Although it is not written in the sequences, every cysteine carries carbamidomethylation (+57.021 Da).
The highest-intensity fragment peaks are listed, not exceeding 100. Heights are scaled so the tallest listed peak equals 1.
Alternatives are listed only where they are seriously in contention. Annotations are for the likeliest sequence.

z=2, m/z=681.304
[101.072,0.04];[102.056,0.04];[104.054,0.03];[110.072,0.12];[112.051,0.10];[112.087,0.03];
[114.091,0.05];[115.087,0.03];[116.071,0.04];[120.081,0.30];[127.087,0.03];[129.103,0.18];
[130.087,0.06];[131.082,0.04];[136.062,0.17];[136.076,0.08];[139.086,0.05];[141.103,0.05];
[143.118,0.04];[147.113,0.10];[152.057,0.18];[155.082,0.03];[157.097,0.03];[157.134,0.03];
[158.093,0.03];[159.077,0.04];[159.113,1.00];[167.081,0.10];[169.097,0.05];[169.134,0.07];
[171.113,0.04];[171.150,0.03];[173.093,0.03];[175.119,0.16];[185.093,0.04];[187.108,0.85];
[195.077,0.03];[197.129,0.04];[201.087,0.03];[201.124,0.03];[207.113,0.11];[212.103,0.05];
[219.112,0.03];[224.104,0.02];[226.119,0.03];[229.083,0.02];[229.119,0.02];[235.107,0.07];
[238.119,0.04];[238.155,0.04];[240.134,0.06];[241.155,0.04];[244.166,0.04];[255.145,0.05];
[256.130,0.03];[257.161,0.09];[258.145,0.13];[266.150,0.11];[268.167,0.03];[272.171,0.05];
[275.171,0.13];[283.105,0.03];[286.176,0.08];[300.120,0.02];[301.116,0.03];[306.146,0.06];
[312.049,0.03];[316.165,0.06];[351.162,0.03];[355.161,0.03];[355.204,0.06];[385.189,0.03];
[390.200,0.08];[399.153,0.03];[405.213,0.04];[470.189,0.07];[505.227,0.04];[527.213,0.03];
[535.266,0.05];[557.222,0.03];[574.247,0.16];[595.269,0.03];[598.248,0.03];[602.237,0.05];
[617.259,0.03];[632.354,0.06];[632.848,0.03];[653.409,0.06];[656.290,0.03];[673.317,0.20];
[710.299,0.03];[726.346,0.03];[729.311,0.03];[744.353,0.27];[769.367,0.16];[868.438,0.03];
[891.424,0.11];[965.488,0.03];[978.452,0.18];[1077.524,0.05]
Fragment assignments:
147.113	y1 +K
275.171	y2 +Q
390.200	y3 +D
505.227	y4 +D
187.108	b2 +SV
286.176	b3 +V
129.103	y1-H2O
130.087	y1-NH3
257.161	y2-H2O
258.145	y2-NH3
574.247	y5-H3PO4
673.317	y6-H3PO4
744.353	y7-H3PO4
891.424	y8-H3PO4
978.452	y9-H3PO4
1077.524	y10-H3PO4
169.097	b2-H2O
268.167	b3-H2O
159.113	a2
143.118	internal AV-CO
171.113	internal AV
207.113	internal SF-CO
219.112	internal FA
235.107	internal SF
306.146	internal SFA
405.213	internal VSFA
101.072	imm. Q
120.081	imm. F
Putative peptide: SVVSFAVS[Phospho]DDQK [99%]
PTMs: phosphorylation on S8; Calculated mass: 1360.5912 Da; Intensity explained: 57%; Bond coverage: 6 of 11; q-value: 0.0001; Source protein: BTB domain-containing protein (NCU08847, V5INL1); Residues: 505-516; Precursor neutral mass: 1360.593 Da; Stretches of unproven order: S1-V2, S4-S8

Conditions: The sample material stems from Neurospora crassa. Sample conditions: strain: FGSC 2489; genotype: wild type; medium: Vogel's salts, pre-grown on 2% sucrose; treatment: D-glucose; dose: 2 mM; time: 2 minute; extract: IMAC phosphopeptide enrichment. The digest was prepared with trypsin. The measurements were made on Q Exactive.